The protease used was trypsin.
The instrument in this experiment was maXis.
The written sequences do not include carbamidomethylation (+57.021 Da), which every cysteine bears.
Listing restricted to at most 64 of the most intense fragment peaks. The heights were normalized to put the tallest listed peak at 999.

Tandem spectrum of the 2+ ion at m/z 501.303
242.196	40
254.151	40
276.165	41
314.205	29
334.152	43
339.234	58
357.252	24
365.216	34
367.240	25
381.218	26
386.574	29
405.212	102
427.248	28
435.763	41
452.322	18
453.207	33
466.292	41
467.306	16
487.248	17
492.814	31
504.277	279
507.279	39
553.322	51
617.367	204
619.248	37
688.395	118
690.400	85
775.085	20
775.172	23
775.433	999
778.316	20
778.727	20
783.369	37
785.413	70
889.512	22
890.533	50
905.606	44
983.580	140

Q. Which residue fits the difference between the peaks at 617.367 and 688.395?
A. Between the peaks lies a gap of 71.028, matching alanine (A), for which the residue mass is 71.037.

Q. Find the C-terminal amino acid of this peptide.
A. R, that is, arginine.

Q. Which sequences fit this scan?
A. {"LLSALVETR": 0.99}

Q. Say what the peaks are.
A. y(2) = 276.165, y(3) = 405.212, y(4) = 504.277, y(5) = 617.367, y(6) = 688.395, y(7) = 775.433, b(3) = 314.205, y(4)-NH3 = 487.248, y(8)-H2O^2 = 435.763, b(4)-H2O = 367.240

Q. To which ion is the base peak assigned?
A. Identity of m/z 775.433: y(7) - the last 7 residues (SALVETR), charge 1+.

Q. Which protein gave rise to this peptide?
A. Alpha-1-antichymotrypsin (SERPINA3, P01011), residues 382 to 390.

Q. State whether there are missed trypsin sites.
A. No missed cleavages.

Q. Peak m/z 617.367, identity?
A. m/z 617.367, ion y(5), the last 5 residues (LVETR), charge 1+.